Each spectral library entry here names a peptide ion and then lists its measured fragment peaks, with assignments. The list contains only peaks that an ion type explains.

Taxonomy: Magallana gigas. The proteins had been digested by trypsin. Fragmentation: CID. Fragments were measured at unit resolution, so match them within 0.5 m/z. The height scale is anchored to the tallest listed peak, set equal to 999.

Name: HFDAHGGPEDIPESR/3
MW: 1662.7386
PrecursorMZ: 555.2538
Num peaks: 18
262.21 277 y2
316.70 79 b9³⁺
400.24 92 b3
471.71 223 y8²⁺
475.06 149 b9²⁺
488.33 508 y4
489.36 100 y4+i
532.51 999 b10²⁺
597.78 149 y11²⁺
601.37 383 y5
602.40 84 y5+i
608.29 147 b5
633.12 284 y12²⁺
690.57 154 y13²⁺
702.08 349 b13²⁺
716.32 138 y6
722.27 125 b7
764.13 255 y14²⁺
Est. probability: 99%

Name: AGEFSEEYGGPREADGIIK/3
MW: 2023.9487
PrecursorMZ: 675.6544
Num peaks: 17
258.17 34 b3
405.26 46 b4
430.43 28 y4
492.26 32 b5
500.19 35 y9²⁺
528.57 125 y10²⁺
557.10 205 y11²⁺
621.43 85 b6
638.45 143 y12²⁺
702.98 185 y13²⁺
767.72 462 y14²⁺
811.26 999 y15²⁺
875.73 91 y16-H2O²⁺
884.77 870 y16²⁺
913.33 61 b8
914.24 27 b8+i
949.24 66 y17²⁺
Est. probability: 99%

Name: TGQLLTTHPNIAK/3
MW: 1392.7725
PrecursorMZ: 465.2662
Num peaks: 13
159.10 61 b2
287.17 84 b3
390.91 73 y7²⁺
400.28 91 b4
412.75 146 y11³⁺
441.49 360 y8²⁺
497.99 451 y9²⁺
513.41 38 b5
542.45 81 y5
554.57 999 y10²⁺
609.42 122 y11-H2O²⁺
618.58 639 y11²⁺
647.06 260 y12²⁺
Est. probability: 99%

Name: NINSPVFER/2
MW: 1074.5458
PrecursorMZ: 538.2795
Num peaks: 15
200.11 163 a2
228.07 193 b2
304.24 22 y2
342.22 29 b3
429.15 73 b4
451.20 44 y3
472.34 23 y8-H2O²⁺
526.33 42 b5
529.22 539 p-H2O²⁺
625.37 23 b6
647.52 193 y5
734.45 182 y6
830.46 73 y7-H2O
848.49 999 y7
849.56 49 y7+i
Est. probability: 99%

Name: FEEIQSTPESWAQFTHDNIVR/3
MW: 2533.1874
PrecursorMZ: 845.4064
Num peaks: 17
277.08 82 b2
406.21 135 b3
519.29 126 b4
647.40 90 b5
734.42 37 b6
737.65 57 y12²⁺
817.37 91 b7-H2O
850.86 64 y14²⁺
901.29 653 y15²⁺
914.61 33 b8-H2O
935.71 60 y16-H2O²⁺
944.46 691 y16²⁺
1008.73 999 y17²⁺
1056.25 35 y18-H2O²⁺
1065.08 272 y18²⁺
1120.89 142 y19-H2O²⁺
1129.83 669 y19²⁺ or y9
Est. probability: 99%